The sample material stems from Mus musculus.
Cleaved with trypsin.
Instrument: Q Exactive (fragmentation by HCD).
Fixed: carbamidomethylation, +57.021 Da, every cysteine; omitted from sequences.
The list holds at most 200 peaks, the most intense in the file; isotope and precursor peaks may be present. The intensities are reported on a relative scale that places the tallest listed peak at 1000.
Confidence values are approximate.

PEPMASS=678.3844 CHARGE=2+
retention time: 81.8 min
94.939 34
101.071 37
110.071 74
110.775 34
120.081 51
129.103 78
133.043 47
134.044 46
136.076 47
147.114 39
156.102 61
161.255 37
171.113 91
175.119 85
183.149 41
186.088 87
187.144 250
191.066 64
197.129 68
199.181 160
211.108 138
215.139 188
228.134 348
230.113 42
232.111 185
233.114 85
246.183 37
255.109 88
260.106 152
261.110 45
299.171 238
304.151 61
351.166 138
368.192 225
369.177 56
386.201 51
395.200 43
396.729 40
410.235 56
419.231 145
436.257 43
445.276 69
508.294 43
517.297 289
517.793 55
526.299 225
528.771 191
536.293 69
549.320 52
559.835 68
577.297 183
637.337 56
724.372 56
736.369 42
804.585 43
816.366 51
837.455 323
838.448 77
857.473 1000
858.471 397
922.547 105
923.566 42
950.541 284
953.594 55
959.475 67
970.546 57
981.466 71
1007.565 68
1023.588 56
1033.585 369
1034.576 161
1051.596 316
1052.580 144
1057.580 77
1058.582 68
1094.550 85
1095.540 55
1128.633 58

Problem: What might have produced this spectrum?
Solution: LNASLPDTVGQLK 99%

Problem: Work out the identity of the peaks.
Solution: 101.071 [imm Q]; 129.103 [y1-H2O]; 147.114 [y1]; 211.108 [b2-NH3]; 228.134 [b2]; 299.171 [b3]; 368.192 [b4-H2O]; 369.177 [b4-NH3]; 386.201 [b4]; 445.276 [y4]; 857.473 [y8]; 858.471 [y8 isotope]; 970.546 [y9]; 1057.580 [y10]; 1058.582 [y10 isotope]; 1128.633 [y11]